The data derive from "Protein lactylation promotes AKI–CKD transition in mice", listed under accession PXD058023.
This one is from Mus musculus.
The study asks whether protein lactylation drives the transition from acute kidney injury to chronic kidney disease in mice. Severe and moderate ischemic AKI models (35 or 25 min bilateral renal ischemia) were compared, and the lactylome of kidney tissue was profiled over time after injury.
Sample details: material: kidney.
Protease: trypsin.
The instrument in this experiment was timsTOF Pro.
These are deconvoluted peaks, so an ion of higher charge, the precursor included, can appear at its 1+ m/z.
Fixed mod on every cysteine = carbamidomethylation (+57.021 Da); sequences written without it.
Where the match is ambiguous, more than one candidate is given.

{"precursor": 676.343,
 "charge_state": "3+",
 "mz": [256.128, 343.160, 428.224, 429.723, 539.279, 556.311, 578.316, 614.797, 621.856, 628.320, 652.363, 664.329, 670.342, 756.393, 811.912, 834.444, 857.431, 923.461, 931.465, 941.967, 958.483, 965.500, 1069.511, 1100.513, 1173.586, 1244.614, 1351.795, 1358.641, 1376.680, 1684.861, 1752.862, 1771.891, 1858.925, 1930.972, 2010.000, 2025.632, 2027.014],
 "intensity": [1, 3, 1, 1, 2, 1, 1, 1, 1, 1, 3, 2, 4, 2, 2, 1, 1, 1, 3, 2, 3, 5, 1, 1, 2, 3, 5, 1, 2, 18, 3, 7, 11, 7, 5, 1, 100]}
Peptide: PASSPVIMASQTTHK[hydroxyisobutyryl]EEK
Estimated probability: 90%
Mods: hydroxyisobutyrylation on K15
Molecular formula: C86H143N23O31S
Calculated monoisotopic mass: 2026.0041 Da
Bond coverage: 12 of 17
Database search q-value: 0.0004
Organism: Mus musculus
Observed mass: 2026.007 Da
Peak assignments: {"b3": 256.128, "b4": 343.160, "b6": 539.279, "b7": 652.363, "precursor-H2O 3+": 670.342, "y5": 756.393, "b15 2+": 811.912, "y6": 857.431, "b10-H2O": 923.461, "y7": 958.483, "y17 2+": 965.500, "y8-NH3": 1069.511, "y9": 1173.586, "y10": 1244.614, "y11-NH3": 1358.641, "y14": 1684.861, "y15": 1771.891, "y16": 1858.925, "precursor": 2027.014}